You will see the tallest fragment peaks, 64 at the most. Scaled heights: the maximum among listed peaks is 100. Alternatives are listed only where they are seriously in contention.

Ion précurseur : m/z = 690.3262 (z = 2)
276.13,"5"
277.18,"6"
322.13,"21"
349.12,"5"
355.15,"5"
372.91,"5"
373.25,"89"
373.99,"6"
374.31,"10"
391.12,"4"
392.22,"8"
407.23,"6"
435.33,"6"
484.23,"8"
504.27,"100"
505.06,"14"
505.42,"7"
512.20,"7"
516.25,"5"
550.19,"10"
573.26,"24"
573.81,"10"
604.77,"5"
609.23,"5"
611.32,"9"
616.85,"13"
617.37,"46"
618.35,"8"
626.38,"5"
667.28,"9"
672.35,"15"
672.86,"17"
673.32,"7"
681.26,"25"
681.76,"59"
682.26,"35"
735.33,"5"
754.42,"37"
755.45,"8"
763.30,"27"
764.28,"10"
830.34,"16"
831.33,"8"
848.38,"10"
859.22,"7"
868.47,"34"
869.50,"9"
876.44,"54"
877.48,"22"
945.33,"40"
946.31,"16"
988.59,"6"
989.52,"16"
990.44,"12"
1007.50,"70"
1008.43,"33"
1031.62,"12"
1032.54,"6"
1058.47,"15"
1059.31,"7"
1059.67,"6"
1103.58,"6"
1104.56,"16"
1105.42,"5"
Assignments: {"504.27": "y4", "373.25": "y3", "1007.50": "b8", "681.76": "parent-18^2", "876.44": "b7", "617.37": "y5", "754.42": "y6", "682.26": "parent-17^2", "868.47": "y7", "1008.43": "b8 M+1", "763.30": "b6", "573.26": "y9^2", "877.48": "b7 M+1", "1104.56": "b9", "989.52": "b8-18", "616.85": "y10^2", "1031.62": "y8", "848.38": "a7", "764.28": "b6 M+1", "869.50": "y7 M+1", "755.45": "y6 M+1", "484.23": "a4", "618.35": "y5 M+1", "512.20": "b4", "1032.54": "y8 M+1", "349.12": "b3", "1105.42": "b9 M+1", "355.15": "y3-18", "609.23": "b5-17", "626.38": "b5", "276.13": "y2", "735.33": "a6", "516.25": "y8^2"}
What it could be:
- FSNYNHIMPTR	99%
Modifications: none
Molecular formula: C61H90N18O17S
Calculated mass: 1378.6452 Da
Precursor mass error: -5.3 ppm
Explained intensity: 70%
Bond coverage: 9 of 10
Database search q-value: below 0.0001
Protein: 60S ribosomal protein L27 (AB1Y20_004269, A0AB34J9C9)
Protein's organism: Prymnesium parvum
Order not shown by the fragments: T10-R11

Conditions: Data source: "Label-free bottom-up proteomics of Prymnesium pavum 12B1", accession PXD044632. Sample: Prymnesium parvum. Digestion of the proteins employed trypsin. Instrument: Orbitrap Fusion (fragmentation by CID). Fragment masses are of low resolution, good to about 0.5 m/z.